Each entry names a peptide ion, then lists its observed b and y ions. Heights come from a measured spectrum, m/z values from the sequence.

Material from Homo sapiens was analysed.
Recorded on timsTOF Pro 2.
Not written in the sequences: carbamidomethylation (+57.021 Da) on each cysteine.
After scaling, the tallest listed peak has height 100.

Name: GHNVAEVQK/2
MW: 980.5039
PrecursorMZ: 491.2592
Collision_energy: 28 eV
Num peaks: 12
275.171 98 y2
309.131 100 b3
374.240 54 y3
408.199 66 b4
479.236 38 b5
503.282 39 y4
574.320 10 y5
608.279 22 b6
673.388 27 y6
707.347 49 b7
787.431 97 y7
835.406 31 b8

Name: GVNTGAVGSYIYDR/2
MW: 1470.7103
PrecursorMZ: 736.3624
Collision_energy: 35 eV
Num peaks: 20
271.140 21 b3
290.146 18 y2
372.188 22 b4
429.209 4 b5
453.209 51 y3
500.246 18 b6
566.293 34 y4
599.315 48 b7
656.336 12 b8
729.357 26 y5
743.368 9 b9
816.389 11 y6
873.410 100 y7
906.432 28 b10
972.479 33 y8
1019.516 17 b11
1043.516 30 y9
1100.537 50 y10
1201.585 14 y11
1315.628 4 y12

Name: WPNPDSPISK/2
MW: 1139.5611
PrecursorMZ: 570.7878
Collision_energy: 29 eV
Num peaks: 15
234.145 28 y2
284.139 30 b2
347.229 20 y3
398.182 41 b3
444.282 23 y4
531.314 29 y5
610.262 23 b5
646.341 23 y6
697.294 16 b6
743.393 100 y7
794.347 10 b7
857.436 64 y8
907.431 27 b8
954.489 46 y9
994.463 21 b9

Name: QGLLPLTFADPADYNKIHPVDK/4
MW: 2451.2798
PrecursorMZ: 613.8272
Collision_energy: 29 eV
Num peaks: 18
299.171 50 b3
361.208 63 y3
458.261 40 y4
509.308 58 b5
557.306 76 y9 2+
595.320 10 y5
614.820 92 y10 2+
622.392 46 b6
698.865 87 y12 2+
723.440 42 b7
756.378 100 y13 2+
791.897 80 y14 2+
865.431 67 y15 2+
870.508 50 b8
872.949 61 b16 2+
915.955 52 y16 2+
950.542 44 y8
1077.565 58 y19 2+

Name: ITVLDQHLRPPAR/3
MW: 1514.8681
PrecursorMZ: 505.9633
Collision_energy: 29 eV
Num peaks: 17
215.139 10 b2
314.207 23 b3
355.227 11 y6 2+
423.756 17 y7 2+
440.262 22 y4
487.786 32 y8 2+
545.299 30 y9 2+
596.363 16 y5
601.841 98 y10 2+
651.375 54 y11 2+
670.377 15 b6
701.899 100 y12 2+
709.447 16 y6
807.436 17 b7
846.506 14 y7
974.564 6 y8
1089.591 15 y9

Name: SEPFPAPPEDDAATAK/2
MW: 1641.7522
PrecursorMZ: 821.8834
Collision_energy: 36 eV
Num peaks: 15
217.082 68 b2
314.135 36 b3
319.198 39 y3
390.235 25 y4
461.203 35 b4
558.256 70 b5
629.293 100 b6
691.326 50 y7
726.346 20 b7
823.398 55 b8
917.421 44 y9
952.441 34 b9
1014.474 81 y10
1085.511 37 y11
1182.564 24 y12

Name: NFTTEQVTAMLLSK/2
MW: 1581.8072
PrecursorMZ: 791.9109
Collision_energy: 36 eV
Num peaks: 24
234.145 13 y2
262.119 59 b2
347.229 27 y3
363.166 39 b3
460.313 34 y4
464.214 12 b4
591.353 9 y5
593.257 21 b5
662.391 20 y6
721.315 42 b6
763.438 100 y7
820.384 32 b7
862.507 76 y8
921.431 10 b8
990.565 68 y9
992.468 10 b9
1119.608 36 y10
1123.509 19 b10
1220.656 35 y11
1236.593 5 b11
1321.703 32 y12
1349.677 3 b12
1436.709 10 b13
1468.772 5 y13

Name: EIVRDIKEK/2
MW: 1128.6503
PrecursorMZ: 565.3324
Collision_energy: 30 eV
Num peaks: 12
276.155 21 y2
404.250 3 y3
498.303 10 b4
517.334 32 y4
613.330 55 b5
632.361 11 y5
726.414 7 b6
788.462 14 y6
854.509 100 b7
887.531 12 y7
983.552 38 b8
1000.615 14 y8

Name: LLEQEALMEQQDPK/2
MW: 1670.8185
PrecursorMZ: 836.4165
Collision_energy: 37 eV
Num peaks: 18
244.166 67 y2
356.218 34 b3
359.193 96 y3
484.277 43 b4
487.251 30 y4
613.319 88 b5
615.310 63 y5
684.356 86 b6
744.352 53 y6
797.440 100 b7
875.393 76 y7
928.481 36 b8
988.477 80 y8
1059.514 46 y9
1188.557 78 y10
1313.641 13 b11
1445.658 28 y12
1525.720 28 b13